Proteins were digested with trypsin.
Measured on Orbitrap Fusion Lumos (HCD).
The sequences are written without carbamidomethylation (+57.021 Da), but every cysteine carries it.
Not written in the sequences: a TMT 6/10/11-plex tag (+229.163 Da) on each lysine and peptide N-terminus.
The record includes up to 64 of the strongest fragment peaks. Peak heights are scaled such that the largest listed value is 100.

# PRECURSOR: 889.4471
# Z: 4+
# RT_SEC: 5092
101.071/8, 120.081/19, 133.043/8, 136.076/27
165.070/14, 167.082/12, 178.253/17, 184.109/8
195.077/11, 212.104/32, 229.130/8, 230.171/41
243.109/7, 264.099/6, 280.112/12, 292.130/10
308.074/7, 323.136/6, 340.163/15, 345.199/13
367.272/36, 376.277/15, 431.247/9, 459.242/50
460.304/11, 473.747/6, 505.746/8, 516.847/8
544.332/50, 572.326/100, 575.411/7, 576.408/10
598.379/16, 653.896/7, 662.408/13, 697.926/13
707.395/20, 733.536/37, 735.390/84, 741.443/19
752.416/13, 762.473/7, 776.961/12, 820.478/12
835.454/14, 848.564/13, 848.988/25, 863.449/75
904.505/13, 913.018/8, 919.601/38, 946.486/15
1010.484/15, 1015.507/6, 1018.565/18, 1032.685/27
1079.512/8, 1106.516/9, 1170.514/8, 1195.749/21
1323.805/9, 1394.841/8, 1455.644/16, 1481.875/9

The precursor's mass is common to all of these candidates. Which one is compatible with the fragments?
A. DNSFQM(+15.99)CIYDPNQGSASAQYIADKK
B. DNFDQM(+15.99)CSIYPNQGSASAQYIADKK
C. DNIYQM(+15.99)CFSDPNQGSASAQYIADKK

Pick C, DNIYQM(+15.99)CFSDPNQGSASAQYIADKK. Tally of matched b and y ions: 23 for A, 23 for B and 28 for C.

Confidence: secure, 99%
Ions assigned:
572.326  b3
735.390  b4
863.449  b5
459.242  b2
544.332  a3
230.171  tag ion
919.601  y4
733.536  y2
367.272  y2(2+)
212.104  int. PN
136.076  Imm-Y
1032.685  y5
848.988  y12(2+)
1195.749  y6
707.395  a4
741.443  y9(2+)
120.081  Imm-F
1018.565  y15(2+)
598.379  y6(2+)
1455.644  b10-64
376.277  y1
1010.484  b6
946.486  b6-64
340.163  int. PNQ
835.454  a5
848.564  y3
904.505  y13-17(2+)
697.926  y8(2+)
345.199  b1
662.408  y7(2+)
776.961  y10(2+)
820.478  y11(2+)
460.304  y4(2+)
292.130  int. YQ
1323.805  y7
1481.875  y9
431.247  a2
1106.516  b7-64
133.043  Imm-C(cam)
913.018  y13(2+)
1394.841  y8
516.847  y5(2+)
1170.514  b7
184.109  int. PN-28
101.071  Imm-Q
308.074  int. M(+15.99)C
653.896  y7-17(2+)
243.109  int. NQ